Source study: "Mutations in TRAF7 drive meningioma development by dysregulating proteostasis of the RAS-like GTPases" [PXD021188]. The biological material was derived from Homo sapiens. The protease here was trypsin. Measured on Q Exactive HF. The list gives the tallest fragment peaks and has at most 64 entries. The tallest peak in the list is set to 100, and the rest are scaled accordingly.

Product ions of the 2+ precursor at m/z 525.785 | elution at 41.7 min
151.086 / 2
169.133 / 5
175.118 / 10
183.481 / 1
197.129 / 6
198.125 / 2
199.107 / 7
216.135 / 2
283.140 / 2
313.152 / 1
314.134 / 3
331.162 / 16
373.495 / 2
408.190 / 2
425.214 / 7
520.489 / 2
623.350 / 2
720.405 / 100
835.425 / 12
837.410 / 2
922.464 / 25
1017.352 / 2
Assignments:
  175.12 y1
  425.21 y3
  623.35 y5
  720.41 y6
  835.43 y7
  922.46 y8
  216.14 b2
  331.16 b3
  408.19 y3-NH3
  198.13 b2-H2O
  199.11 b2-NH3
  313.15 b3-H2O
  314.13 b3-NH3
  169.13 PV-CO internal
  197.13 PV internal
Proposed sequence: KSDPVVSYR
Confidence: almost certain
Elemental formula: C46H75N13O15 | Share of listed intensity explained: 95% | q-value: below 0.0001 | Protein match: Elongation factor 2 (EEF2, P13639) | Location: 572-580 | Taxon: Homo sapiens | Precursor neutral mass: 1049.555 Da